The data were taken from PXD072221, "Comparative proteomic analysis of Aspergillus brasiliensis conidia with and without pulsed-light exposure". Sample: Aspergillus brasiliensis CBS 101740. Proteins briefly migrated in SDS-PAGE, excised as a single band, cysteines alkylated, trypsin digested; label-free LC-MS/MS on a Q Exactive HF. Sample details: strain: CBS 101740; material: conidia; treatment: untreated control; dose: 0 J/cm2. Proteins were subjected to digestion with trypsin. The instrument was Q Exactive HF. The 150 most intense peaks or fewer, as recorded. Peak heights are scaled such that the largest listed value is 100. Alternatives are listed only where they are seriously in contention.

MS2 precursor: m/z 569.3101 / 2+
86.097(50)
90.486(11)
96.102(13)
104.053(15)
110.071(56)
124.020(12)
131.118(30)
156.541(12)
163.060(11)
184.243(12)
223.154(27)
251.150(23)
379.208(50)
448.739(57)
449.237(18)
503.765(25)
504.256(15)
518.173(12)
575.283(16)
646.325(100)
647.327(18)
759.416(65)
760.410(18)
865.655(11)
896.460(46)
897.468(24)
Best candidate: IQHIANTNAR
Reliability: good
Modifications: none
Calculated mass: 1136.6051 Da
Error: +0.5 ppm
Explained intensity: 81%
Bonds covered: 4 of 9
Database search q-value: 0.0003
From protein: Eisosome protein 1 (ASPBRDRAFT_45014, A0A1L9UGF9)
Order taken from the database: I1-Q2, N6-R10
Fragment matches:
575.28 y5+
646.33 y6+
759.42 y7+
896.46 y8+
448.74 y8++
379.21 b3+
503.77 y9-H2O++
504.26 y9-NH3++
760.41 b7-H2O+
223.15 int HI-CO
251.15 int HI
86.10 imm L/I
110.07 imm H
449.24 y8++ iso1
647.33 y6+ iso1
897.47 y8+ iso1